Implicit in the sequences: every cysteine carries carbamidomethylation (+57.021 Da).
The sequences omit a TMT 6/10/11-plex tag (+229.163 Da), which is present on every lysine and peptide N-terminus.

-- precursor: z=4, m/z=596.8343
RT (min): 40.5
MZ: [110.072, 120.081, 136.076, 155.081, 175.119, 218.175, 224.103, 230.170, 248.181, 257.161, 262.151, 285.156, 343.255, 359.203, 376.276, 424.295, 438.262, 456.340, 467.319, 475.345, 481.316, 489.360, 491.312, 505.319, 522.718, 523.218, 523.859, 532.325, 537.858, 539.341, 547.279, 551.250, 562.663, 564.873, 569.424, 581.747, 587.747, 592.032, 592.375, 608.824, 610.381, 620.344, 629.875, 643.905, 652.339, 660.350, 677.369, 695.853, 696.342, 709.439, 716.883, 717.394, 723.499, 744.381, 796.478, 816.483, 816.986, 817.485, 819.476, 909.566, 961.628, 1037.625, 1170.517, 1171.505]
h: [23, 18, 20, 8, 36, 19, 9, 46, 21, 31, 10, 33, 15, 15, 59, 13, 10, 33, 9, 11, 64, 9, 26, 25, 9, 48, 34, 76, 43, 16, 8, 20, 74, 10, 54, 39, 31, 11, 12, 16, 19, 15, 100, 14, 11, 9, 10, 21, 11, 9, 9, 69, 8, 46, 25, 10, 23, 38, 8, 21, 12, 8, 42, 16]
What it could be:
1. LLLPGSSPSSPEDEVKDR (confident, 99%)
Mods: only the fixed ones; Formula: C98[13C]8H176N24[15N]2O35; From protein: FRY microtubule binding protein (Fry, A0A096MKB4); Location: 1418-1435; Organism: Rattus norvegicus; Order not shown by the fragments: P4-G5, P11-D13, E14-D17
Peak identities: 175.119 (y1+), 230.170 (tag ion), 343.255 (b1+), 438.262 (y5++), 456.340 (b2+), 569.424 (b3+), 608.824 (y8++), 652.339 (y9++), 695.853 (y10++), 723.499 (b5+), 744.381 (y11++)

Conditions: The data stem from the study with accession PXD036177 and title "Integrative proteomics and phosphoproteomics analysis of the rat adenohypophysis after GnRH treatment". Sample from Rattus norvegicus. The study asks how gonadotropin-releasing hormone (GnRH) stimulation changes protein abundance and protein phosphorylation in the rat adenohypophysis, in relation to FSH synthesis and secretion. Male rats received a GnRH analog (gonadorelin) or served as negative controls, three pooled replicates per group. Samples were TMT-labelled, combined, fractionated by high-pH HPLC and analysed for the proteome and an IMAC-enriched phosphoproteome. Cleaved with trypsin. The measurements used Q Exactive HF as the mass spectrometer and HCD for fragmentation.